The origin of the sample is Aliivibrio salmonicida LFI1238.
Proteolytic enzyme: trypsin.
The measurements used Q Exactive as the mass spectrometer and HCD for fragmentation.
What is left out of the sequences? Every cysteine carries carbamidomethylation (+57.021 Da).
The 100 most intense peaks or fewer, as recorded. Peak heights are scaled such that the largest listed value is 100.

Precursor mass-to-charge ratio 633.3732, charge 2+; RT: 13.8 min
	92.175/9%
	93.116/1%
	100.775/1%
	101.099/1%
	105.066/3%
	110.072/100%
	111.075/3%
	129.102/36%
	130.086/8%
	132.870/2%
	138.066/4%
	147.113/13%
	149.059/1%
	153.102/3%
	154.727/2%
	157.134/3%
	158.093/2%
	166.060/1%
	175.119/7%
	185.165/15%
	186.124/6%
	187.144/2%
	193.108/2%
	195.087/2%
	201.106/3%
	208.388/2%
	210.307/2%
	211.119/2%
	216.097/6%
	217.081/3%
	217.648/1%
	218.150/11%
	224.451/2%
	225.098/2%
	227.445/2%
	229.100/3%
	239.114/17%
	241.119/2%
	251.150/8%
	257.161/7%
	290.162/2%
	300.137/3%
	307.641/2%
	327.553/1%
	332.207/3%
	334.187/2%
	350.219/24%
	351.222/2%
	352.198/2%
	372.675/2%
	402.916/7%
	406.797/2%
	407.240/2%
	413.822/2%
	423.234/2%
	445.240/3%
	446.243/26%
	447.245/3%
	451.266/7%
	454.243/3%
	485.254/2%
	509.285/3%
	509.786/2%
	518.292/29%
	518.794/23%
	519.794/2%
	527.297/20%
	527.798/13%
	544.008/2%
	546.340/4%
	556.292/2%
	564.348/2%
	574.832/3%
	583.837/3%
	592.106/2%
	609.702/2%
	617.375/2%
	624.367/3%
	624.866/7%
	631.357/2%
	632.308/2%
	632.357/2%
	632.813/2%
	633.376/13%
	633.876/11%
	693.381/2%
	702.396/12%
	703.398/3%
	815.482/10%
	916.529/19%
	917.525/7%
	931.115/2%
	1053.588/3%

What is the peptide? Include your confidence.
VLHTLAGKPMAK [99%]

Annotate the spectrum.
110.072 (H immonium); 111.075 (H immonium 13C); 129.102 (y1-H2O); 130.086 (y1-NH3); 147.113 (y1); 185.165 (a2); 186.124 (GK internal); 201.106 (PM-CO internal); 211.119 (HT-CO internal); 218.150 (y2); 229.100 (PM internal); 239.114 (HT internal); 251.150 (LH internal); 257.161 (AGK internal); 300.137 (PMA internal); 332.207 (b3-H2O); 334.187 (LHT-H2O internal); 350.219 (b3); 351.222 (b3 13C); 352.198 (LHT internal); 423.234 (HTLA internal); 446.243 (y4); 447.245 (y4 13C); 451.266 (b4); 518.292 (y10-H2O²⁺); 518.794 (y10-H2O²⁺ 13C); 527.297 (y10²⁺); 527.798 (y10²⁺ 13C); 546.340 (b5-H2O); 564.348 (b5); 574.832 (y11-H2O²⁺); 583.837 (y11²⁺); 617.375 (b6-H2O); 624.367 (parent-H2O²⁺); 624.866 (parent-NH3²⁺); 631.357 (y6); 632.357 (y6 13C); 633.376 (parent²⁺); 633.876 (parent²⁺ 13C); 702.396 (y7); 703.398 (y7 13C); 815.482 (y8); 916.529 (y9); 917.525 (y9 13C); 1053.588 (y10)

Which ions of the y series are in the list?
y1, y2, y4, y6, y7, y8, y9, y10 and y11.

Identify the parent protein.
Bifunctional protein GlmU (glmU, B6EHG2), residues 23 to 34.